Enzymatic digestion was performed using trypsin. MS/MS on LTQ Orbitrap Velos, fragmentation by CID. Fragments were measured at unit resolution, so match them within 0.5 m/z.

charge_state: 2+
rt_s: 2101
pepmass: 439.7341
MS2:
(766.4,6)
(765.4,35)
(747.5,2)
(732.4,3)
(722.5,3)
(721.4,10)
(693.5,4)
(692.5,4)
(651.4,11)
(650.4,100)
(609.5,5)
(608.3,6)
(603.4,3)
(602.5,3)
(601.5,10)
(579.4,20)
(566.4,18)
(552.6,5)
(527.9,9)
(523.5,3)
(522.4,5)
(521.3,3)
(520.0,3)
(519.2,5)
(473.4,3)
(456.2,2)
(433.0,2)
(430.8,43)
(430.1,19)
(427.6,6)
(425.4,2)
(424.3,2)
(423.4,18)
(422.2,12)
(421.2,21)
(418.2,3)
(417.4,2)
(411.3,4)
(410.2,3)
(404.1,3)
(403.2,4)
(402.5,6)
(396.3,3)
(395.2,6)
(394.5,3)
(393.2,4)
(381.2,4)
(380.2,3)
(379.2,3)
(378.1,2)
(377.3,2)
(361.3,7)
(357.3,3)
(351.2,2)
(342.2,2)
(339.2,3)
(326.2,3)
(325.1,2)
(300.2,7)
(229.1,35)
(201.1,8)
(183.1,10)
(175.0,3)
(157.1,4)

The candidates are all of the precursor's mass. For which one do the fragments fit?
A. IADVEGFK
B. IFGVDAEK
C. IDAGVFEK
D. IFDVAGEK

C.

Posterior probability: 0.99
Peak annotations:
y3: 423.4
y4: 522.4
y5: 579.4
y6: 650.4
y7: 765.4
b2: 229.1
b3: 300.2
b4: 357.3
b7: 732.4
y7-H2O: 747.5
b4-H2O: 339.2
a2: 201.1
precursor-H2O++: 430.8
y3 isotope: 424.3
y6 isotope: 651.4
y7 isotope: 766.4